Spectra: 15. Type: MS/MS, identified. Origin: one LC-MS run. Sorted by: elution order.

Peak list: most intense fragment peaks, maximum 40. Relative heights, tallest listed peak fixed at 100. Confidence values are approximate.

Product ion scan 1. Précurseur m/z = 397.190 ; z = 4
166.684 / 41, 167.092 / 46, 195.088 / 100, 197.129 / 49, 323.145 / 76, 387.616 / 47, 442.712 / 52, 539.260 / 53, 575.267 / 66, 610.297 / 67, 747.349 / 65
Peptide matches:
* GHQPQGPHHAGSGYR (90%)
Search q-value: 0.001 | From protein: Uncharacterized protein (RvY_07384-1, A0A1D1V1Y9) | Neutral mass: 1584.731 Da
Annotated peaks:
y5+: 539.260
y6+ +A: 610.297
y7+ +H: 747.349
y8++ +H: 442.712
b2+ +GH: 195.088
b3+ +Q: 323.145
y11-NH3++: 575.267
a2+: 167.092

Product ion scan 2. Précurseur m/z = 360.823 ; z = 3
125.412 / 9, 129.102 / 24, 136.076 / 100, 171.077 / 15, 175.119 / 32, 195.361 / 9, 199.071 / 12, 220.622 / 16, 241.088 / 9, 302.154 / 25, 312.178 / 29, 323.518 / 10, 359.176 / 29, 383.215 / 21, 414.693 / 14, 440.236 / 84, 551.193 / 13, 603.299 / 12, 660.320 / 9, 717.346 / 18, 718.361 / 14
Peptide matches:
* M[Oxidation]SEGGYGAHR (99%)
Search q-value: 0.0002 | From protein: Hyaluronan/mRNA-binding protein domain-containing protein (RvY_11063-1, A0A1D1VHB1) | Neutral mass: 1079.447 Da
Annotated peaks:
y1+ +R: 175.119
y2+ +H: 312.178
y3+ +A: 383.215
y4+ +G: 440.236
y4++: 220.622
y5+ +Y: 603.299
y5++: 302.154
y6+ +G: 660.320
y7+ +G: 717.346
y7++: 359.176
y8-H2O++: 414.693
b2-CH4SO+: 171.077
immonium Y: 136.076

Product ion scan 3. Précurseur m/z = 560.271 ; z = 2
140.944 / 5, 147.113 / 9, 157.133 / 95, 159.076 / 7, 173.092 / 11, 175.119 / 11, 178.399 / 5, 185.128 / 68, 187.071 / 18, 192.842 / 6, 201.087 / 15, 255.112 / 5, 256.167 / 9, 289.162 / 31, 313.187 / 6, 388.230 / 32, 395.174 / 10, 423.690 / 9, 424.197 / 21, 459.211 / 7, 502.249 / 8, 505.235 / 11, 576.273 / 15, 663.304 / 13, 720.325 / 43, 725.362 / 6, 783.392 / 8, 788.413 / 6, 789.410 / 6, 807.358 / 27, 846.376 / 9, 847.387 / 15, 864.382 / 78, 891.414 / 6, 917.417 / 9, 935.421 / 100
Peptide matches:
* ALAGSGSATDNR (99%)
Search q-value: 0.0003 | From protein: NADH dehydrogenase [ubiquinone] 1 alpha subcomplex subunit 5 (RvY_13144, A0A1D1VNS5) | Neutral mass: 1118.527 Da
Annotated peaks:
y1+ +R: 175.119
y2+ +N: 289.162
y4+ +TD: 505.235
y5+ +A: 576.273
y6+ +S: 663.304
y7+ +G: 720.325
y8+ +S: 807.358
y9+ +G: 864.382
y10+ +A: 935.421
b2+ +AL: 185.128
b3+ +A: 256.167
b4+ +G: 313.187
y8-H2O++: 395.174
y9-H2O+: 846.376
y9-H2O++: 423.690
y10-H2O+: 917.417
y10-H2O++: 459.211
a2+: 157.133
internal SA: 159.076
internal AT: 173.092

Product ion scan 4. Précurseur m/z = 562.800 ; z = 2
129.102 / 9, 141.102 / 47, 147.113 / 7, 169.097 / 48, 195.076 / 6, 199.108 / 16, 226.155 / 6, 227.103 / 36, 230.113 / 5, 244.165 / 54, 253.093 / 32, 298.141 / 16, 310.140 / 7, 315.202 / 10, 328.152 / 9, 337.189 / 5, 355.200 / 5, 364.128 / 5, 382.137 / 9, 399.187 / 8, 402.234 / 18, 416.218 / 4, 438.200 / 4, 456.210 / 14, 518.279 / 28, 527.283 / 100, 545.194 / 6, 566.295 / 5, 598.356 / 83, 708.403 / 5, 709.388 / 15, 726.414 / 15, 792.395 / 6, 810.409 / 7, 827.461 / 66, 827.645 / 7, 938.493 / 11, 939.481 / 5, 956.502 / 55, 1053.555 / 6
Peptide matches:
* APETQPVSAPK (99%)
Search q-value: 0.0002 | From protein: Tr-type G domain-containing protein (RvY_13967-1, A0A1D1VUV5) | Neutral mass: 1123.585 Da
Annotated peaks:
y1+ +K: 147.113
y2+ +P: 244.165
y3+ +A: 315.202
y4+ +S: 402.234
y6+ +PV: 598.356
y7+ +Q: 726.414
y8+ +T: 827.461
y9+ +E: 956.502
y10+ +P: 1053.555
y10++: 527.283
b2+ +AP: 169.097
b3+ +E: 298.141
b4+ +T: 399.187
y1-H2O+: 129.102
y2-H2O+: 226.155
y7-H2O+: 708.403
y7-NH3+: 709.388
y7-NH3++: 355.200
y9-H2O+: 938.493
y9-NH3+: 939.481
y10-H2O++: 518.279
b8-H2O+: 792.395
a2+: 141.102
internal PE-CO: 199.108
internal PE: 227.103
internal TQ: 230.113
internal PET-H2O: 310.140
internal PET: 328.152
internal PETQ: 456.210

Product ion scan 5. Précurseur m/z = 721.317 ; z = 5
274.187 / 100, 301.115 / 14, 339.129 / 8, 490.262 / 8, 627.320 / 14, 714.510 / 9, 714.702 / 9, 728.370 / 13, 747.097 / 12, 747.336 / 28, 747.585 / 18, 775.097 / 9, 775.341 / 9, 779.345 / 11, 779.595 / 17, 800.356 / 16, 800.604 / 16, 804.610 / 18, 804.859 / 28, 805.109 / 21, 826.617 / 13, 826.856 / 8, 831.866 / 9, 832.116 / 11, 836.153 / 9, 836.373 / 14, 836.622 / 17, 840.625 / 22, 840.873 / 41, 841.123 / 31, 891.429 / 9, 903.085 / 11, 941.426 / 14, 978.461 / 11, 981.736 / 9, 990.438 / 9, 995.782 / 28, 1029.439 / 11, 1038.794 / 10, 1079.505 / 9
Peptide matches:
* DQGSTEYDANQRQEQHQEQHNTSYTHTDVR (90%)
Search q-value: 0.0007 | From protein: Cytosolic-abundant heat soluble protein 2 (CAHS2, J7MDG6) | Neutral mass: 3601.549 Da
Annotated peaks:
y2+ +VR: 274.187
y4+ +TD: 490.262
y5+ +H: 627.320
y6+ +T: 728.370
y7+ +Y: 891.429
y8+ +S: 978.461
y9+ +T: 1079.505
y22+++: 903.085
y23+++ +D: 941.426
y24+++ +Y: 995.782
y25+++ +E: 1038.794
b3+ +DQG: 301.115

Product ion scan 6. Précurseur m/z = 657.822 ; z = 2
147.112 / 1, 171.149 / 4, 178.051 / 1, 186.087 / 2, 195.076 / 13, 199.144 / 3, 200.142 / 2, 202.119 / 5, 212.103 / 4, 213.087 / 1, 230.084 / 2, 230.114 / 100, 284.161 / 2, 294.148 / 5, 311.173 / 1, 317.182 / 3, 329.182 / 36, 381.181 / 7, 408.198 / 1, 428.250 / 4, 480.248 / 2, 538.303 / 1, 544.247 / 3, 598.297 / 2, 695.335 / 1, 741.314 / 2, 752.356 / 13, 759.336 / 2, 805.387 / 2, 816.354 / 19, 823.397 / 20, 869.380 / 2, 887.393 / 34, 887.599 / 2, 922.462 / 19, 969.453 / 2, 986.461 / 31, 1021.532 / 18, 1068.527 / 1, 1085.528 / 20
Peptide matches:
* TQVVAGTNYSM[Oxidation]K (99%)
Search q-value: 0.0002 | From protein: Cystatin domain-containing protein (RvY_10800-1, A0A1D1VG07) | Neutral mass: 1313.629 Da
Annotated peaks:
y1+ +K: 147.112
y2+ +M[Oxidation]: 294.148
y3+ +S: 381.181
y4+ +Y: 544.247
y6+ +TN: 759.336
y7+ +G: 816.354
y8+ +A: 887.393
y9+ +V: 986.461
y10+ +V: 1085.528
b2+ +TQ: 230.114
b3+ +V: 329.182
b4+ +V: 428.250
y3-CH4SO+: 317.182
y4-CH4SO+: 480.248
y6-CH4SO+: 695.335
y7-CH4SO+: 752.356
y8-CH4SO+: 823.397
y8-H2O+: 869.380
y9-CH4SO+: 922.462
y10-CH4SO+: 1021.532
y11-H2O++: 598.297
b2-H2O+: 212.103
b2-NH3+: 213.087
b3-H2O+: 311.173
b6-H2O+: 538.303
a2+: 202.119
internal VV-CO: 171.149
internal VV: 199.144

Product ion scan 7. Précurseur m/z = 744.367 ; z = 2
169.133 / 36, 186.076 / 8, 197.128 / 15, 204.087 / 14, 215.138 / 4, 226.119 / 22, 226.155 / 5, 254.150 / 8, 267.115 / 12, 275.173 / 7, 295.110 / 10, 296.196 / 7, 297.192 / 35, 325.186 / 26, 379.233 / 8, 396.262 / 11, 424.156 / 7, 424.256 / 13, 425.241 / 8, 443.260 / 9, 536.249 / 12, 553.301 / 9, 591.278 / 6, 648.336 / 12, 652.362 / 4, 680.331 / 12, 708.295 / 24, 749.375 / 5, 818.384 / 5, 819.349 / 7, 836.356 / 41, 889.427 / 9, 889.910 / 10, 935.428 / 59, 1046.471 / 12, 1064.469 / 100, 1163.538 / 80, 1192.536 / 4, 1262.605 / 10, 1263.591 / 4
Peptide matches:
* AGPVVEVQGDEMTR (90%)
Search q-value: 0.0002 | Neutral mass: 1486.719 Da
Annotated peaks:
y4+: 536.249
y6+ +GD: 708.295
y7+ +Q: 836.356
y8+ +V: 935.428
y9+ +E: 1064.469
y10+ +V: 1163.538
y11+ +V: 1262.605
y12++ +P: 680.331
b3+ +AGP: 226.119
b4+ +V: 325.186
b5+ +V: 424.256
b6+ +E: 553.301
b7+ +V: 652.362
a4+: 297.192
a5+: 396.262
internal PV-CO: 169.133
internal PV: 197.128
internal GPV: 254.150
internal PVV: 296.196
internal PVVE: 425.241

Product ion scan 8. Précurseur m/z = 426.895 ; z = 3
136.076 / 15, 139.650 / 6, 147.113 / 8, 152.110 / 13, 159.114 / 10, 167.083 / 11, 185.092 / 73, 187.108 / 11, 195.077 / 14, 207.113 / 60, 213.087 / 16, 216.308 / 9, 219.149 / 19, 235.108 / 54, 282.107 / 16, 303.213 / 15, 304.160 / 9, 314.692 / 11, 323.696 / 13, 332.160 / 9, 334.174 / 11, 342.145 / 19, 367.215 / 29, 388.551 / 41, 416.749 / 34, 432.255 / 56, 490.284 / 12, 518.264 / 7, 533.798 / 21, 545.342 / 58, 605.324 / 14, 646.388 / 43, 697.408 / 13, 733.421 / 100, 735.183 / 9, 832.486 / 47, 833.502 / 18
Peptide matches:
* DPSFVSTIERK (99%)
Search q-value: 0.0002 | From protein: FABP6 (RvY_12500-1, A0A1D1VQ60) | Neutral mass: 1277.663 Da
Annotated peaks:
y1+ +K: 147.113
y2+ +R: 303.213
y2++: 152.110
y3+ +E: 432.255
y4+ +I: 545.342
y5+ +T: 646.388
y5++: 323.696
y6+ +S: 733.421
y6++: 367.215
y7+ +V: 832.486
y7++: 416.749
y8++ +F: 490.284
y9++ +S: 533.798
y10+++ +P: 388.551
b2+ +DP: 213.087
y5-H2O++: 314.692
b2-H2O+: 195.077
b3-H2O+: 282.107
a2+: 185.092
internal VS-CO: 159.114
internal VS: 187.108
internal SF-CO: 207.113
internal SF: 235.108
internal PSF: 332.160
internal SFV: 334.174
internal PSFVS: 518.264

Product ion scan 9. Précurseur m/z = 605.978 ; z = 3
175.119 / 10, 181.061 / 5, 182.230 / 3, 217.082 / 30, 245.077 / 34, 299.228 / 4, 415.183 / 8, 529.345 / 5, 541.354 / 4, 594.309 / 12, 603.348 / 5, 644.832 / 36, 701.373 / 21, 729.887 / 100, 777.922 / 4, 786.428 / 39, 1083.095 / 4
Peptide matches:
* DELGITNASRDDAALVR (90%)
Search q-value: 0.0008 | From protein: Phosphotransferase (RvY_04713-1, A0A1D1USK5) | Neutral mass: 1814.912 Da
Annotated peaks:
y1+ +R: 175.119
y5+: 529.345
y11++: 594.309
y12++ +T: 644.832
y13++ +I: 701.373
y14++ +G: 729.887
y15++ +L: 786.428
b2+ +DE: 245.077
b4+ +LG: 415.183
y15-NH3++: 777.922
a2+: 217.082

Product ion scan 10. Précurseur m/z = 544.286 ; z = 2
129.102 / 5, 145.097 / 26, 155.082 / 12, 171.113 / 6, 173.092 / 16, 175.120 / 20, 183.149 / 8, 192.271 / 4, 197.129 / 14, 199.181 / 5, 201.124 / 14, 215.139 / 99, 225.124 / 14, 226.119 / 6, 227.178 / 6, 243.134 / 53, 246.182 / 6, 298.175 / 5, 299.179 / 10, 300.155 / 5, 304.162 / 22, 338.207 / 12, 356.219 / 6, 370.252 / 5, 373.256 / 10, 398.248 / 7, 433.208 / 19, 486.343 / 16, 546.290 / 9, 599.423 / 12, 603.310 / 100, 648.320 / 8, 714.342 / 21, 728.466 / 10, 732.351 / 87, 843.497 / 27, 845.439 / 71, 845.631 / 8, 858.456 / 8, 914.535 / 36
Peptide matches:
* ELLEGLEER (99%)
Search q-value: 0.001 | From protein: DUF4139 domain-containing protein (RvY_10006-1, A0A1D1VBD4) | Neutral mass: 1086.557 Da
Annotated peaks:
y1+ +R: 175.120
y2+ +E: 304.162
y3+ +E: 433.208
y4+ +L: 546.290
y5+ +G: 603.310
y6+ +E: 732.351
y7+ +L: 845.439
b2+ +EL: 243.134
b3+ +L: 356.219
y6-H2O+: 714.342
b2-H2O+: 225.124
b3-H2O+: 338.207
a2+: 215.139
internal GL: 171.113
internal LL-CO: 199.181
internal LL: 227.178
internal LEG: 300.155
Probably co-isolated: ATADELLVVR (2+), giving b2+ 173.092, y3+ 373.256, y4+ 486.343, y5+ 599.423, y6+ 728.466, y7+ 843.497, y8+ 914.535

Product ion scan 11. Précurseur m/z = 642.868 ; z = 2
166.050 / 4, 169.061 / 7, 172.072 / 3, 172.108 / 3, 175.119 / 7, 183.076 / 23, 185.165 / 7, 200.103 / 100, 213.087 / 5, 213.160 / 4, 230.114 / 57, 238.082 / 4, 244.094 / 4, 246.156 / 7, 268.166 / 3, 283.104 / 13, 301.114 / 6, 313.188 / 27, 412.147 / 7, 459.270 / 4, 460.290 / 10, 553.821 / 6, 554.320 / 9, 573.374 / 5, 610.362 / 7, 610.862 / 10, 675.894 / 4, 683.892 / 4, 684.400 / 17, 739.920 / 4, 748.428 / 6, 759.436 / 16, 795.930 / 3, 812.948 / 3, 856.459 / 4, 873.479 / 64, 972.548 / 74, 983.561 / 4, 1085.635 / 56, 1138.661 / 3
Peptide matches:
* AQIVNDALTLAR (99%)
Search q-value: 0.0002 | From protein: Aminopeptidase (RvY_06267-1, A0A1D1UYI1) | Neutral mass: 1283.721 Da
Annotated peaks:
y1+ +R: 175.119
y2+ +A: 246.156
y4+ +TL: 460.290
y5+ +L: 573.374
y7+ +DA: 759.436
y8+ +N: 873.479
y9+ +V: 972.548
y10+ +I: 1085.635
b2+ +AQ: 200.103
b3+ +I: 313.188
y8-NH3+: 856.459
b2-NH3+: 183.076
a2+: 172.108
internal IV-CO: 185.165
internal IV: 213.160
internal NDA: 301.114

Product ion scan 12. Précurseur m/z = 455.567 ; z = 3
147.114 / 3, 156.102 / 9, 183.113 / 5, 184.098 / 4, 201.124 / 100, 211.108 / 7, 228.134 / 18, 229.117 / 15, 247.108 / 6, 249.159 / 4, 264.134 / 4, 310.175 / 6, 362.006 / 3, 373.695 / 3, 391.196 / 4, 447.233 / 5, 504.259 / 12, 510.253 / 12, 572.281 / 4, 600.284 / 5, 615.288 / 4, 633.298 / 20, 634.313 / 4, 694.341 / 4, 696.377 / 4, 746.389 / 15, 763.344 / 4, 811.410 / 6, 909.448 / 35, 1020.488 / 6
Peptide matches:
* DIVQYIEGHYK (99%)
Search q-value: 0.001 | From protein: Mitochondrial-processing peptidase subunit beta (RvY_10395-1, A0A1D1VCN2) | Neutral mass: 1363.679 Da
Annotated peaks:
y1+ +K: 147.114
y2+ +Y: 310.175
y3+ +H: 447.233
y4+ +G: 504.259
y5+ +E: 633.298
y6+ +I: 746.389
y6++: 373.695
y7+ +Y: 909.448
b2+ +DI: 229.117
y5-H2O+: 615.288
y8-NH3+: 1020.488
y8-H2O++: 510.253
b2-H2O+: 211.108
a2+: 201.124
internal VQ: 228.134
internal VQY: 391.196

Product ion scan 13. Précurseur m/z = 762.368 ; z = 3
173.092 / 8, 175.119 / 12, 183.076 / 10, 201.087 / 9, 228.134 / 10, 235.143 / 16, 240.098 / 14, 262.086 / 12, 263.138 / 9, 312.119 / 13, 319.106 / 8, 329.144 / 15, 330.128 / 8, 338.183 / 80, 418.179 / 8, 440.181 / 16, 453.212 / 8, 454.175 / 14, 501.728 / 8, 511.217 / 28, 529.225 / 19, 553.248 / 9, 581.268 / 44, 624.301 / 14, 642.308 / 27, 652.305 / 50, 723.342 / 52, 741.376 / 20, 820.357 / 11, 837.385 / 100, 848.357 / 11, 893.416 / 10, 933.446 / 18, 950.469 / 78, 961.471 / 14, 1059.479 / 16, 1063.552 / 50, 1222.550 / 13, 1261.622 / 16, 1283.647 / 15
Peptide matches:
* EAEQALVNM[Oxidation]GYILNAAGADYR (99%)
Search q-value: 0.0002 | From protein: Uncharacterized protein (RvY_12742-1, A0A1D1VMI8) | Neutral mass: 2284.082 Da
Annotated peaks:
y1+ +R: 175.119
y2+ +Y: 338.183
y3+ +D: 453.212
y5+ +GA: 581.268
y6+ +A: 652.305
y7+ +A: 723.342
y8+ +N: 837.385
y9+ +L: 950.469
y10+ +I: 1063.552
y12+ +GY: 1283.647
b2+ +EA: 201.087
b3+ +E: 330.128
b5+ +QA: 529.225
b6+ +L: 642.308
b7+ +V: 741.376
b10+ +NM[Oxidation]G: 1059.479
b11+ +Y: 1222.550
y8-NH3+: 820.357
y9-NH3+: 933.446
b2-H2O+: 183.076
b3-H2O+: 312.119
b4-H2O+: 440.181
b5-H2O+: 511.217
b6-H2O+: 624.301
a2+: 173.092
internal LN: 228.134
internal NM[Oxidation]: 262.086
internal NM[Oxidation]G: 319.106
internal AEQ: 329.144
internal VNM[Oxidation]G: 418.179

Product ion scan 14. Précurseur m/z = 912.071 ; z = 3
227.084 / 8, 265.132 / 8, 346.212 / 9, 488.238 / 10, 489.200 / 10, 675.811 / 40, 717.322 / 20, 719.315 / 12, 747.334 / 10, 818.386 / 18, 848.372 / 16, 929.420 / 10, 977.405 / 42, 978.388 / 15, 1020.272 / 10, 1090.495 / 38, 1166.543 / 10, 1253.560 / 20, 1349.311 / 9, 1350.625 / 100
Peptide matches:
* TPSNM[Oxidation]AVMEIYMPSGYQVDEEQAK (85%)
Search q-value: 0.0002 | From protein: TEP1-F (RvY_13322, A0A1D1VMF5) | Neutral mass: 2733.191 Da
Annotated peaks:
y3+ +QAK: 346.212
y6+ +DEE: 719.315
y7+ +V: 818.386
y10+ +GYQ: 1166.543
y12+ +PS: 1350.625
y12++: 675.811
b7+: 717.322
b8+ +M: 848.372
b9+ +E: 977.405
b10+ +I: 1090.495
b11+ +Y: 1253.560
y8-NH3+: 929.420

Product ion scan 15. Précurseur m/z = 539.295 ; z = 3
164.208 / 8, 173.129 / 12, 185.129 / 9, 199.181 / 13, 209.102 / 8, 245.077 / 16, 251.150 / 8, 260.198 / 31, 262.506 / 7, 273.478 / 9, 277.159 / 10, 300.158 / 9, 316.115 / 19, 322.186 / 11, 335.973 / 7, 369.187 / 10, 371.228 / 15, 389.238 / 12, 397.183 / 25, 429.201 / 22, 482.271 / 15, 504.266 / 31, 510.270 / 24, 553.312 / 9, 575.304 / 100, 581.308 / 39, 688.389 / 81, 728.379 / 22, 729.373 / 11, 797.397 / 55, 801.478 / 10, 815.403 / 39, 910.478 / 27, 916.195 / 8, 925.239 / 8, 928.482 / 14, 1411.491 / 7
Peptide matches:
* STAHLAFSLLADELK (99%)
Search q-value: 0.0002 | From protein: Uncharacterized protein (RvY_11700-1, A0A1D1VMD9) | Neutral mass: 1614.863 Da
Annotated peaks:
y2+ +LK: 260.198
y3+ +E: 389.238
y4+ +D: 504.266
y5+ +A: 575.304
y6+ +L: 688.389
y7+ +L: 801.478
b4+: 397.183
b5+ +L: 510.270
b6+ +A: 581.308
b7+ +F: 728.379
b8+ +S: 815.403
b9+ +L: 928.482
y3-H2O+: 371.228
b8-H2O+: 797.397
b9-H2O+: 910.478
a4+: 369.187
a5+: 482.271
a6+: 553.312
internal LA: 185.129
internal AH: 209.102
internal DE: 245.077
internal HL: 251.150
internal LAD: 300.158
internal ADE: 316.115
internal AHL: 322.186
internal LADE: 429.201

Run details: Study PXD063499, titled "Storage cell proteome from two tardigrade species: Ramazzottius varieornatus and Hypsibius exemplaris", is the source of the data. Species listed for the study: Ramazzottius varieornatus and Hypsibius exemplaris. Sample conditions: material: storage cells; treatment: starved 48 h. For digestion, trypsin was used. Acquisition: HCD on Orbitrap Exploris 480.